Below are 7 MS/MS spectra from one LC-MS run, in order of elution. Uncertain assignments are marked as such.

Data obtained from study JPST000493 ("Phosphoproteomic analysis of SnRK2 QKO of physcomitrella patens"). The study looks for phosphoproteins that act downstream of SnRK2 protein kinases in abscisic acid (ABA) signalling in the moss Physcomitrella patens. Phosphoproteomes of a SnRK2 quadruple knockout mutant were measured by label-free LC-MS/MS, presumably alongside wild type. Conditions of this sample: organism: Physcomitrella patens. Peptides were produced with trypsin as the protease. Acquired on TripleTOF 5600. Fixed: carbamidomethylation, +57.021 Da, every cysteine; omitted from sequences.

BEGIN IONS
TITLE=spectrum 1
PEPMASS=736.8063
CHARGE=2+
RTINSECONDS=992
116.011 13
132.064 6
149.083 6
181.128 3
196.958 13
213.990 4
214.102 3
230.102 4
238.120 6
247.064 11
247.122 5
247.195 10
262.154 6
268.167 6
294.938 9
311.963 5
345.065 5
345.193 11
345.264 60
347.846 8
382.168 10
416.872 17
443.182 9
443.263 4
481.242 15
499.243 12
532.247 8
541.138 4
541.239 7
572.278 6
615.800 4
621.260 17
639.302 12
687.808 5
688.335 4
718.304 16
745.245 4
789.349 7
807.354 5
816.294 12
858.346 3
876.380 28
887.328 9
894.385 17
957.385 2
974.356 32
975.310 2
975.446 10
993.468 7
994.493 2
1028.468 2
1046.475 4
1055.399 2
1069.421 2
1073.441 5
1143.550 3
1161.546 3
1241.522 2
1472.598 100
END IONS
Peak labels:
* 262.154 = y2
* 745.245 = y6
* 816.294 = y7
* 887.328 = y8
* 974.356 = y9
* 1073.441 = y10
* 1241.522 = y12
* 621.260 = y12(2+)
* 499.243 = b6
* 532.247 = y5-H3PO4
* 718.304 = y7-H3PO4
* 789.349 = y8-H3PO4
* 876.380 = y9-H3PO4
* 975.446 = y10-H3PO4
* 1055.399 = y10-H2O
* 1046.475 = y11-H3PO4
* 1143.550 = y12-H3PO4
* 572.278 = y12-H3PO4(2+)
* 615.800 = y13-H3PO4(2+)
* 382.168 = b5-H2O
* 481.242 = b6-H2O
* 639.302 = b8-H2O
* 687.808 = precursor-H3PO4(2+)
* 1472.598 = precursor
* 268.167 = PAV internal
Sequence: SGSPAVSAADSNS(ph)SR
Reliability: toss-up
Not ruled out: SGSPAVSAADS(ph)NSSR - toss-up; SGSPAVSAADSNSS(ph)R - long shot
Too few site-determining ions to place the modification firmly.

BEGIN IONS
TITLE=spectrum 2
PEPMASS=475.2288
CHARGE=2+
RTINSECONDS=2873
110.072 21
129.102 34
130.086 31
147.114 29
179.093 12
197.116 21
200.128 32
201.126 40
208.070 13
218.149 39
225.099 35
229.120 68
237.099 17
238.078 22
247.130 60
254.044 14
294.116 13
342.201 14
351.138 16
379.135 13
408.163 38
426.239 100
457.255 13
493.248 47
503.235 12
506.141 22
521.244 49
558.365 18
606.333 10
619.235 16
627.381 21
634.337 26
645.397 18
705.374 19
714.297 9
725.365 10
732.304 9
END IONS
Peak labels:
* 147.114 = y1
* 218.149 = y2
* 558.365 = y6
* 725.365 = y7
* 225.099 = b2
* 506.141 = b5
* 619.235 = b6
* 732.304 = b7
* 129.102 = y1-H2O
* 130.086 = y1-NH3
* 201.126 = y2-NH3
* 627.381 = y7-H3PO4
* 294.116 = b3-H3PO4
* 351.138 = b4-H3PO4
* 408.163 = b5-H3PO4
* 521.244 = b6-H3PO4
* 634.337 = b7-H3PO4
* 714.297 = b7-H2O
* 705.374 = b8-H3PO4
* 426.239 = precursor-H3PO4(2+)
* 110.072 = imm(H)
Sequence: SHS(ph)GGLLAK
Reliability: very likely
Precursor error: +0.1 ppm
Stretches of unproven order: S1-H2

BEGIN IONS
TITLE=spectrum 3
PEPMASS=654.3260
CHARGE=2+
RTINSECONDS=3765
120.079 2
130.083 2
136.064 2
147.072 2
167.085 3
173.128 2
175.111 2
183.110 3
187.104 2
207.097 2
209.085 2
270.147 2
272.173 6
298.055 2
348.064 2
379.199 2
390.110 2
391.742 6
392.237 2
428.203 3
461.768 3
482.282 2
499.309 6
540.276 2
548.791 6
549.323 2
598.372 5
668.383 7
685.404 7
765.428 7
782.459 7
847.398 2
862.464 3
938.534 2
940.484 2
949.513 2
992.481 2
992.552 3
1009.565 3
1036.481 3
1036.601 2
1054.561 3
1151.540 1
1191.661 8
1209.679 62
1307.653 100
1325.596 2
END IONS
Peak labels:
* 272.173 = y2
* 499.309 = y4
* 598.372 = y5
* 685.404 = y6
* 782.459 = y7
* 391.742 = y7(2+)
* 1036.481 = b10
* 482.282 = y4-NH3
* 668.383 = y6-NH3
* 765.428 = y7-NH3
* 461.768 = y9-H3PO4(2+)
* 1009.565 = y10-H3PO4
* 548.791 = y11-H3PO4(2+)
* 183.110 = b2-H2O
* 270.147 = b3-H2O
* 173.128 = a2
* 1307.653 = precursor
Sequence: ISSAS(ph)PSVARPR
Reliability: very likely
Not ruled out: ISS(ph)ASPSVARPR - long shot
Too few site-determining ions to place the modification firmly.
Precursor error: -1.5 ppm
Stretches of unproven order: I1-S5, A9-R10, P11-R12

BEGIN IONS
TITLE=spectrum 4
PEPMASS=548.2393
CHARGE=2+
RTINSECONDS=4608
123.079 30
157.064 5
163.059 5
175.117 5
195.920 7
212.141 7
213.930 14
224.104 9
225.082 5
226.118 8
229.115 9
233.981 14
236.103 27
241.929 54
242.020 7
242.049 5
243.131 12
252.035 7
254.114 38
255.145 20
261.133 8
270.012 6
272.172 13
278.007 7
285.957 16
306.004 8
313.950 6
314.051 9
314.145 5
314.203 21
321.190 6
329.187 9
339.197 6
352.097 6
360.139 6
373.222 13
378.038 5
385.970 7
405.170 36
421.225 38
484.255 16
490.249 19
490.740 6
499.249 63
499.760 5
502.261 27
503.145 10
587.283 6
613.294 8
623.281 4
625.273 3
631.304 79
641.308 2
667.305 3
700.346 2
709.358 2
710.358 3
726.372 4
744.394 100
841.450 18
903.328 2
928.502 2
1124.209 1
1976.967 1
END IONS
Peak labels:
* 175.117 = y1
* 272.172 = y2
* 373.222 = y3
* 502.261 = y4
* 631.304 = y5
* 744.394 = y6
* 841.450 = y7
* 421.225 = y7(2+)
* 352.097 = b3
* 255.145 = y2-NH3
* 484.255 = y4-H2O
* 613.294 = y5-H2O
* 726.372 = y6-H2O
* 157.064 = b2-H3PO4
* 254.114 = b3-H3PO4
* 625.273 = b6-H3PO4
* 499.249 = precursor-H3PO4(2+)
* 360.139 = EET internal
Sequence: SS(ph)PIEETPR
Reliability: very likely
Not ruled out: S(ph)SPIEETPR - long shot
Too few site-determining ions to place the modification firmly.
Precursor error: -0.4 ppm
Stretches of unproven order: S1-S2

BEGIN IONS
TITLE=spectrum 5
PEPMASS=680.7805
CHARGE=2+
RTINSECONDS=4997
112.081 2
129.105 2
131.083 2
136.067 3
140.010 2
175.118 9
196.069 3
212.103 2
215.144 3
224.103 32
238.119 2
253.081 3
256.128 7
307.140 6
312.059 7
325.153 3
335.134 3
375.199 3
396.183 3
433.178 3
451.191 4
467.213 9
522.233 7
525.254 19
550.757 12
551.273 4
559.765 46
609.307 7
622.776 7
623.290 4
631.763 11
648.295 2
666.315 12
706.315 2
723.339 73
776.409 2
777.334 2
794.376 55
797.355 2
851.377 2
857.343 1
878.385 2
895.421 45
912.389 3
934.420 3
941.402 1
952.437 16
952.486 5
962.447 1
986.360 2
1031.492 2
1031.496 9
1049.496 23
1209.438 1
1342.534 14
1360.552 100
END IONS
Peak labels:
* 175.118 = y1
* 375.199 = y3
* 609.307 = y5
* 666.315 = y6
* 723.339 = y7
* 794.376 = y8
* 895.421 = y9
* 952.437 = y10
* 1049.496 = y11
* 525.254 = y11(2+)
* 312.059 = b3
* 986.360 = b11
* 706.315 = y7-NH3
* 878.385 = y9-NH3
* 934.420 = y10-H2O
* 1031.492 = y11-H2O
* 559.765 = y12-H3PO4(2+)
* 1360.552 = precursor
* 238.119 = PGT-H2O internal
* 256.128 = PGT internal
Sequence: GSS(ph)PGTAGGSFAER
Reliability: near certain
Precursor error: +0.6 ppm
Stretches of unproven order: G1-S3, S10-F11, A12-E13

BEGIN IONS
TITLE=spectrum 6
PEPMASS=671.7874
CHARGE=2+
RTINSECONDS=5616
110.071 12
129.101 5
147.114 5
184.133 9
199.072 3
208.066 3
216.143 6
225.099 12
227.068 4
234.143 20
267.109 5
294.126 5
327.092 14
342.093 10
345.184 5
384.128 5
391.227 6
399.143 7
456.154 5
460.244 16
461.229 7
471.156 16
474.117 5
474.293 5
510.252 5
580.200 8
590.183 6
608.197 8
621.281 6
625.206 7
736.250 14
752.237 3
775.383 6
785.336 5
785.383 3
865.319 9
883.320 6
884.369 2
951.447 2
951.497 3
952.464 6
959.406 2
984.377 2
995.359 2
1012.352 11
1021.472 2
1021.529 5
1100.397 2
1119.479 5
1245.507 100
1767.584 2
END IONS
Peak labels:
* 147.114 = y1
* 234.143 = y2
* 460.244 = y4
* 225.099 = b2
* 883.320 = b8
* 345.184 = y3-H2O
* 608.197 = b5-H2O
* 752.237 = b7-H2O
* 865.319 = b8-H2O
* 110.071 = imm(H)
Sequence: SHS(ph)FSGSIPESK
Reliability: toss-up
Not ruled out: SHSFS(ph)GSIPESK - long shot; SHSFSGS(ph)IPESK - long shot
Too few site-determining ions to place the modification firmly.

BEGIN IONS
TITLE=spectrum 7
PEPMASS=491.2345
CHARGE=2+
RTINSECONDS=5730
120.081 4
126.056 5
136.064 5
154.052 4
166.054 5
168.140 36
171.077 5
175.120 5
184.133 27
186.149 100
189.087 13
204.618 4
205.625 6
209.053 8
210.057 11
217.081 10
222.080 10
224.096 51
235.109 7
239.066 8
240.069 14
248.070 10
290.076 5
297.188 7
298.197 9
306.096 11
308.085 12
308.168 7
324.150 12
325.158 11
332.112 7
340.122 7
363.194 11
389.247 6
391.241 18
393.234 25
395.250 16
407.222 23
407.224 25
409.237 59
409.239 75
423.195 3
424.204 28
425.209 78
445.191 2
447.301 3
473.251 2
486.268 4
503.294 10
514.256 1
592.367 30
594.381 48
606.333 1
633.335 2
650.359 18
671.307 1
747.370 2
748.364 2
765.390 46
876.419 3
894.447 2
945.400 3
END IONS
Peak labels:
* 175.120 = y1
* 389.247 = y3
* 503.294 = y4
* 650.359 = y5
* 765.390 = y6
* 894.447 = y7
* 217.081 = b2
* 332.112 = b3
* 486.268 = y4-NH3
* 633.335 = y5-NH3
* 747.370 = y6-H2O
* 748.364 = y6-NH3
* 876.419 = y7-H2O
* 189.087 = a2
* 120.081 = imm(F)
Sequence: SEDFNTLR
Reliability: very likely
Precursor error: -1.9 ppm
Stretches of unproven order: T6-L7